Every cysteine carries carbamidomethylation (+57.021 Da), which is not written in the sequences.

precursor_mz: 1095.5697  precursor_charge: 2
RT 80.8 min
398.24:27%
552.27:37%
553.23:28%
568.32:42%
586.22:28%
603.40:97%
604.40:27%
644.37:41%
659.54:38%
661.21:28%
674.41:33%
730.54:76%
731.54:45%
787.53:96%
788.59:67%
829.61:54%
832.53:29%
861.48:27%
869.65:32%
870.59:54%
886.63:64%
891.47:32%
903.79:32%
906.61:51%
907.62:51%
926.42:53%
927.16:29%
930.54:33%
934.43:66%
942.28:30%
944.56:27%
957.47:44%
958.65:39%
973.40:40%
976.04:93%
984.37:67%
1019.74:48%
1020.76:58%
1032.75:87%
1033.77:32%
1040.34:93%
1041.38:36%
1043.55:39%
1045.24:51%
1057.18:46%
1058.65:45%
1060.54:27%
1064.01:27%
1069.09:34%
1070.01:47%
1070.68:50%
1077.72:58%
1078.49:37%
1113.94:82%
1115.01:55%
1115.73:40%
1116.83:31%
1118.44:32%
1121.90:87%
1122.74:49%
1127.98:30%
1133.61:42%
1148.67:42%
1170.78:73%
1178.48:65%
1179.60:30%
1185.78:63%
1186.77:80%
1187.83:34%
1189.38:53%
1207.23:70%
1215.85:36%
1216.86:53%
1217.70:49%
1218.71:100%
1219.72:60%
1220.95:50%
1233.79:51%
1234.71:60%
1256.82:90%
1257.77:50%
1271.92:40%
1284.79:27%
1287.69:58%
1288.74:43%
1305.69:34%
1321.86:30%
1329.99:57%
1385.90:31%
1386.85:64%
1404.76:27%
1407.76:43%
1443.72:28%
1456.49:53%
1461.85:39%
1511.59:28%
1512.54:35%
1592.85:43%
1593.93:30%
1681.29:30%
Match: SGETEDTTIADLAVALGTGQIK
Probability: 90%
Modifications: none; Chemical formula: C92H156N24O37; Monoisotopic mass: 2189.1063 Da; Error: +8.5 ppm; Bond coverage: 6 of 21; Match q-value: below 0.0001; Species: Cutibacterium granulosum
Peaks accounted for: {"603.40": "y6+", "787.53": "y8+", "886.63": "y9+", "1070.68": "y11+", "1185.78": "y12+", "1256.82": "y13+", "934.43": "b9+", "604.40": "y6+ iso1", "1257.77": "y13+ iso1"}

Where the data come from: Origin (species): Cutibacterium granulosum DSM 20700. Cleaved with trypsin. MS instrument: Orbitrap Fusion Lumos | fragmentation: CID. Fragments were measured at unit resolution, so match them within 0.5 m/z.